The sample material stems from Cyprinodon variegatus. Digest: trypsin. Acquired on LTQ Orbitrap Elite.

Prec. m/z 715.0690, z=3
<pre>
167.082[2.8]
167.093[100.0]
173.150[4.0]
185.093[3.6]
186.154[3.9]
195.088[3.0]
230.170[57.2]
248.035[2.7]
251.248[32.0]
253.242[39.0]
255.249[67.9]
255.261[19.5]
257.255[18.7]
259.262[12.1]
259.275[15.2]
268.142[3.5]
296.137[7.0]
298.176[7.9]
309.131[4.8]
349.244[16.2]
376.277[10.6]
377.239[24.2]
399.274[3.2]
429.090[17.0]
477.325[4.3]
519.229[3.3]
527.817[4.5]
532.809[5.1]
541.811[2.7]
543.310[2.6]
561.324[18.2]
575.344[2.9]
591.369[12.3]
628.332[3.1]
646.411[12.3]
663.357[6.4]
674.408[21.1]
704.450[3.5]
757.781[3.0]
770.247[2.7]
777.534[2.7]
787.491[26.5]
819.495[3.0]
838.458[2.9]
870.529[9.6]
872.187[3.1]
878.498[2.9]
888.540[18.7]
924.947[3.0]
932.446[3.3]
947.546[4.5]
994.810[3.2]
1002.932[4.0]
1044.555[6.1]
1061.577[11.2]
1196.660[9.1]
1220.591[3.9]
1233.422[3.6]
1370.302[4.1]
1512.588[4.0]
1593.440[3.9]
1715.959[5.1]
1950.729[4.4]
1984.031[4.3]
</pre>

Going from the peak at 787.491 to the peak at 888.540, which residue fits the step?
The gap comes to 101.049. The residue that fits is threonine (T), residue mass 101.048.

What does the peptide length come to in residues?
14 residues in total.

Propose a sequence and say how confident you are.
(+229.16)-FPSLLTH(+57.02)NENLNTK(+229.16)
Confidence: good
Other possibilities: none in contention

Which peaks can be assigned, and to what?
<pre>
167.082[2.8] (none)
167.093[100.0] (none)
173.150[4.0] (none)
185.093[3.6] (none)
186.154[3.9] (none)
195.088[3.0] (none)
230.170[57.2] (tag ion)
248.035[2.7] (none)
251.248[32.0] (none)
253.242[39.0] (none)
255.249[67.9] (none)
255.261[19.5] (none)
257.255[18.7] (none)
259.262[12.1] (none)
259.275[15.2] (none)
268.142[3.5] (none)
296.137[7.0] (none)
298.176[7.9] (internal PSL)
309.131[4.8] (none)
349.244[16.2] (a1)
376.277[10.6] (y1)
377.239[24.2] (b1)
399.274[3.2] (none)
429.090[17.0] (none)
477.325[4.3] (y2)
519.229[3.3] (none)
527.817[4.5] (none)
532.809[5.1] (b7-H2O^2+)
541.811[2.7] (b7^2+)
543.310[2.6] (b3-H2O)
561.324[18.2] (b3)
575.344[2.9] (none)
591.369[12.3] (y3)
628.332[3.1] (y8^2+)
646.411[12.3] (a4)
663.357[6.4] (b9^2+)
674.408[21.1] (b4)
704.450[3.5] (y4)
757.781[3.0] (none)
770.247[2.7] (none)
777.534[2.7] (none)
787.491[26.5] (b5)
819.495[3.0] (none)
838.458[2.9] (none)
870.529[9.6] (b6-H2O)
872.187[3.1] (none)
878.498[2.9] (none)
888.540[18.7] (b6)
924.947[3.0] (none)
932.446[3.3] (none)
947.546[4.5] (y6)
994.810[3.2] (none)
1002.932[4.0] (none)
1044.555[6.1] (y7-NH3)
1061.577[11.2] (y7)
1196.660[9.1] (b8)
1220.591[3.9] (none)
1233.422[3.6] (none)
1370.302[4.1] (none)
1512.588[4.0] (none)
1593.440[3.9] (none)
1715.959[5.1] (none)
1950.729[4.4] (none)
1984.031[4.3] (none)
</pre>